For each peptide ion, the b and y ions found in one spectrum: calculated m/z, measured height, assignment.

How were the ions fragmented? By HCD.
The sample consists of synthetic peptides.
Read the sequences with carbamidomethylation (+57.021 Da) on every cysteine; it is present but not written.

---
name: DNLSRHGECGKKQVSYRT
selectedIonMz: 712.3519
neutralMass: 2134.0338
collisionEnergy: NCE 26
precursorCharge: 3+
MZ: [441.246,526.262,613.819,625.330,627.786,691.833,706.851,753.389,755.863,805.397,881.484,896.947,909.417]
I: [327,274,862,323,999,965,219,787,372,339,393,154,388]
label: ["y7^2","y4","y10^2","y5","b11^2","b12^2","y12^2","y6","b13^2","b14^2","y7","y15^2","b8"]

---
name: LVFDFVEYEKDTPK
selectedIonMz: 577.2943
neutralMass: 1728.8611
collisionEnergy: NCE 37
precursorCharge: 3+
MZ: [147.113,213.160,244.166,345.213,440.724,460.240,505.245,554.780,588.335,628.314,685.827,717.378,759.362,880.441,1009.484,1108.552,1255.620,1370.647]
I: [201,665,793,424,82,228,125,169,396,166,114,380,59,630,999,369,139,80]
label: ["y1","b2","y2","y3","y7^2","y4","y8^2","y9^2","y5","y10^2","y11^2","y6","y12^2","y7","y8","y9","y10","y11"]

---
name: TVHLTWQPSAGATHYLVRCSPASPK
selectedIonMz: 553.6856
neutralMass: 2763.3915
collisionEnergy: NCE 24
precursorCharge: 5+
MZ: [147.113,201.123,244.166,276.661,338.182,369.700,433.730,451.266,451.729,472.247,499.287,501.263,525.772,548.616,552.314,557.805,572.295,601.305,621.656,633.656,639.337,707.867,738.393,744.373,758.390,793.909,822.420,857.938,866.452,901.454,902.451]
I: [3,12,19,4,23,74,89,27,4,7,4,3,4,47,75,8,66,83,4,999,17,17,50,4,24,8,33,42,35,51,17]
label: ["y1","b2","y2","b5^2","b3","b6^2","b7^2","b4","y8^2","y12^3","y5","y9^2","b9^2","y15^3","b5","y10^2","y16^3","y17^3","b17^3","y18^3","y11^2","y12^2","b6","b14^2","y13^2","y14^2","y15^2","y16^2","b7","y17^2","y8"]

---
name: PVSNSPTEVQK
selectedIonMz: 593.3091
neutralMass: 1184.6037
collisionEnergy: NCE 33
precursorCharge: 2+
MZ: [147.113,197.128,275.171,284.160,701.383,788.415,902.458,989.490,1088.558]
I: [177,621,134,240,367,213,277,999,190]
label: ["y1","b2","y2","b3","y6","y7","y8","y9","y10"]

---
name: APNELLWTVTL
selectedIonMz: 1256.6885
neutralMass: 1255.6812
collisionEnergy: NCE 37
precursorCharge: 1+
MZ: [169.097,233.150,283.140,412.183,525.267,638.351,824.430]
I: [198,70,301,999,589,232,88]
label: ["b2","y2","b3","b4","b5","b6","b7"]

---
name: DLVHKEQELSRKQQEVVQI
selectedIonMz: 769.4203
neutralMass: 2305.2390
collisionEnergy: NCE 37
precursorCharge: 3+
MZ: [132.102,229.118,260.160,328.187,359.229,465.246,490.246,593.341,668.354,722.383,728.910,732.402,796.431,850.442,857.460,860.460,924.982,974.516,979.484,990.037,1024.050,1088.079]
I: [295,999,357,112,93,557,99,290,165,206,67,164,226,103,57,728,839,709,144,50,245,91]
label: ["y1","b2","y2","b3","y3","b4","b8^2","b5","b11^2","b6","y12^2","b12^2","b13^2","b7","y14^2","b14^2","b15^2","b16^2","b8","y16^2","b17^2","b18^2"]

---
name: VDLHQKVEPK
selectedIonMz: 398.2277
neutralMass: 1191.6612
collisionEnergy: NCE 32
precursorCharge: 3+
MZ: [147.113,187.108,215.103,244.166,373.208,433.248,472.277,489.790,547.304,600.372,721.399,728.430,865.489]
I: [261,149,85,999,59,379,106,118,403,179,81,163,86]
label: ["y1","y3^2","b2","y2","y3","y7^2","y4","y8^2","y9^2","y5","b6","y6","y7"]

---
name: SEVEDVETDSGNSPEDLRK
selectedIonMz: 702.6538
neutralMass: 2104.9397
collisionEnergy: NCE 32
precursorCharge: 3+
MZ: [147.113,217.082,303.214,316.150,379.214,416.298,422.730,445.193,479.751,508.262,531.325,551.778,560.220,609.291,659.815,724.337,757.420,773.871,831.384,844.452,895.906,945.440,958.495,1015.517,1102.549,1217.576,1318.623,1447.666]
I: [122,479,138,153,201,602,85,151,35,64,151,394,68,276,727,999,938,559,946,404,740,250,177,270,377,252,264,134]
label: ["y1","b2","y2","b3","y6^2","y3","y7^2","b4","y8^2","y9^2","y4","y10^2","b5","y11^2","y12^2","y13^2","y6","y14^2","y15^2","y7","y16^2","y17^2","y8","y9","y10","y11","y12","y13"]

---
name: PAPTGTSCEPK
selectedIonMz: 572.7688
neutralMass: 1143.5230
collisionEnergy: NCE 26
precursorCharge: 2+
MZ: [147.113,169.097,244.166,266.150,367.198,373.208,424.219,440.197,488.724,524.242,525.267,533.239,612.299,620.271,721.319,772.329,778.340,879.388,901.372,976.440,1047.478]
I: [2,136,41,5,9,2,4,3,999,78,4,4,1,13,13,1,73,53,13,266,26]
label: ["y1","b2","y2","b3","b4","y3","b5","y8^2","y9^2","y10^2","b6","y4","b7","y5","y6","b8","y7","y8","b9","y9","y10"]

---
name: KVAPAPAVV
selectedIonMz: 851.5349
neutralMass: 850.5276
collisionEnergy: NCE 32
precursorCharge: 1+
MZ: [217.155,228.171,288.192,299.208,385.245,396.261,456.282,467.298,553.334,564.350,624.372,635.388,734.456]
I: [101,15,11,100,999,69,87,438,620,24,259,120,249]
label: ["y2","b2","y3","b3","y4","b4","y5","b5","y6","b6","y7","b7","b8"]

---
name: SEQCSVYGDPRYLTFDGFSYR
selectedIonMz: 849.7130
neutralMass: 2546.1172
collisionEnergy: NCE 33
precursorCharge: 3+
MZ: [175.119,217.082,338.182,345.140,425.214,505.171,629.304,691.272,712.852,744.331,761.378,847.402,891.400,928.934,978.468,992.447,1021.984,1101.999,1105.531,1166.029,1268.595]
I: [30,47,7,29,5,8,151,3,8,18,999,7,17,56,26,25,46,41,13,9,31]
label: ["y1","b2","y2","b3","y3","b4","y5","b6","y11^2","y6","y12^2","y14^2","y7","y15^2","y16^2","y8","y17^2","y18^2","y9","y19^2","y10"]

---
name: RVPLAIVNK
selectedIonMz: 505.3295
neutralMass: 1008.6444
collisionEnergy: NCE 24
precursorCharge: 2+
MZ: [147.113,256.177,261.156,325.721,360.224,375.255,432.277,466.314,537.351,650.435,749.503,754.482,863.546]
I: [309,46,610,133,232,77,36,39,256,770,999,95,399]
label: ["y1","b2","y2","b6^2","y3","b7^2","b8^2","b4","b5","b6","b7","y7","b8"]

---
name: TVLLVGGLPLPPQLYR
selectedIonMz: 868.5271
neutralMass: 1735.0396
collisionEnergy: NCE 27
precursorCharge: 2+
MZ: [175.119,201.123,314.207,338.182,427.292,451.266,492.287,526.360,548.829,583.381,640.403,676.378,711.927,753.487,773.430,850.540,886.515,963.624,983.567,1096.651,1153.673,1210.694,1309.763,1422.847,1535.931]
I: [20,78,220,24,165,15,13,66,4,16,118,17,5,84,245,13,19,19,999,48,104,354,118,20,6]
label: ["y1","b2","b3","y2","b4","y3","y8^2","b5","y9^2","b6","b7","y5","y13^2","b8","y6","b9","y7","b10","y8","y9","y10","y11","y12","y13","y14"]